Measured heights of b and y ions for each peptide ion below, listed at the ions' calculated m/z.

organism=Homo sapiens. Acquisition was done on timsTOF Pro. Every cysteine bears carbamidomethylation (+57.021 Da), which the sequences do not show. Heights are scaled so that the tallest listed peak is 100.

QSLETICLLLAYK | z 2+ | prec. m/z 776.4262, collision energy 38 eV
m=216.098;h=52 = b2+
m=310.176;h=100 = y2+
m=381.213;h=51 = y3+
m=458.225;h=86 = b4+
m=494.297;h=57 = y4+
m=672.356;h=45 = b6+
m=720.465;h=65 = y6+
m=880.496;h=50 = y7+
m=993.580;h=36 = y8+
m=1094.628;h=42 = y9+
m=1223.670;h=77 = y10+
m=1423.786;h=55 = y12+

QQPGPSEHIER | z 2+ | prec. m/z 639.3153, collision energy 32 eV
m=257.124;h=73 = b2+
m=417.246;h=38 = y3+
m=554.305;h=45 = y4+
m=683.347;h=70 = y5+
m=770.379;h=69 = y6+
m=867.432;h=77 = y7+
m=924.453;h=77 = y8+
m=1021.506;h=100 = y9+

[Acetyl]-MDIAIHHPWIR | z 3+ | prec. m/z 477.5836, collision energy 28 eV
m=286.171;h=14 = y4++
m=288.203;h=16 = y2+
m=289.085;h=11 = b2+
m=354.701;h=6 = y5++
m=402.169;h=9 = b3+
m=423.230;h=6 = y6++
m=473.206;h=6 = b4+
m=474.282;h=23 = y3+
m=479.772;h=10 = y7++
m=515.291;h=50 = y8++
m=571.335;h=100 = y4+
m=571.833;h=11 = y9++
m=629.346;h=27 = y10++
m=708.394;h=15 = y5+
m=723.349;h=10 = b6+
m=845.453;h=6 = y6+
m=958.537;h=5 = y7+
m=1029.574;h=10 = y8+

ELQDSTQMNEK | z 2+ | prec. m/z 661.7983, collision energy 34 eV
m=390.198;h=83 = y3+
m=486.219;h=100 = b4+
m=521.239;h=75 = y4+
m=573.251;h=81 = b5+
m=649.297;h=57 = y5+
m=750.345;h=54 = y6+
m=802.358;h=36 = b7+
m=837.377;h=97 = y7+
m=952.404;h=91 = y8+
m=1080.463;h=52 = y9+

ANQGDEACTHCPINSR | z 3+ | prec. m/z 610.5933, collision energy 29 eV
m=492.738;h=60 = y8++
m=572.753;h=53 = y9++
m=586.331;h=63 = y5+
m=608.271;h=51 = y10++
m=746.361;h=54 = y6+
m=758.817;h=100 = y13++
m=822.846;h=59 = y14++
m=883.420;h=41 = y7+
m=1144.499;h=15 = y9+

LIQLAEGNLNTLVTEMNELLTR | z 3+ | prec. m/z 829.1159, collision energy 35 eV
m=276.167;h=29 = y2+
m=355.234;h=62 = b3+
m=389.251;h=55 = y3+
m=502.335;h=11 = y4+
m=539.355;h=19 = b5+
m=553.779;h=84 = y9++
m=668.398;h=26 = b6+
m=725.419;h=23 = b7+
m=745.420;h=32 = y6+
m=839.462;h=41 = b8+
m=876.461;h=100 = y7+
m=909.475;h=13 = y16++
m=952.546;h=24 = b9+
m=973.996;h=48 = y17++
m=1005.503;h=30 = y8+
m=1009.515;h=39 = y18++
m=1066.589;h=33 = b10+
m=1106.551;h=48 = y9+
m=1167.637;h=41 = b11+
m=1205.620;h=29 = y10+
m=1280.721;h=20 = b12+